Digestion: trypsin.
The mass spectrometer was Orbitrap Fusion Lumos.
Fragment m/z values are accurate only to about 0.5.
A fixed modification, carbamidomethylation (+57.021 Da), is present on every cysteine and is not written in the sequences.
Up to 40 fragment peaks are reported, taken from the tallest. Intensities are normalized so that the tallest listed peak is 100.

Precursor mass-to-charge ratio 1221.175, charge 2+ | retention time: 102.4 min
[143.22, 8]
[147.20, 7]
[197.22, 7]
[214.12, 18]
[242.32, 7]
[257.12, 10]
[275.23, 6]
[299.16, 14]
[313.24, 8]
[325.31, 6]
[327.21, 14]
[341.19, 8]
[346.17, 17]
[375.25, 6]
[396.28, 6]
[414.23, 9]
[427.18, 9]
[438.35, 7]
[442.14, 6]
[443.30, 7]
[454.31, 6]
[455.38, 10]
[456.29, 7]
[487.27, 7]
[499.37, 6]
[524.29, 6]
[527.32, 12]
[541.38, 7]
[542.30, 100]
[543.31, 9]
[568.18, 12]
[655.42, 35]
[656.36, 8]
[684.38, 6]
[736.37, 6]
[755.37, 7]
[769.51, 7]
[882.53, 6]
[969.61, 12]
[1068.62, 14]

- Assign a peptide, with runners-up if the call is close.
  1) AAAIQQTNLTDFVVSNILPVAQK, very high, 99%

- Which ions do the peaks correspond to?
  143.22: b2 | 147.20: y1 | 214.12: b3 | 257.12: y2-H2O | 275.23: y2 | 299.16: a4 | 327.21: b4 | 346.17: y3 | 427.18: a5 or y4-H2O | 438.35: b5-NH3 | 455.38: b5 | 524.29: y5-H2O | 542.30: y5 | 543.31: y5 M+1 | 655.42: y6 | 684.38: b7 | 882.53: y8 | 969.61: y9 | 1068.62: y10

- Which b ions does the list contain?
  b2, b3, b4, b5 and b7.

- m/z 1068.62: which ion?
  m/z 1068.62 is labelled y10, which refers to the last 10 residues (VSNILPVAQK), charge 1+.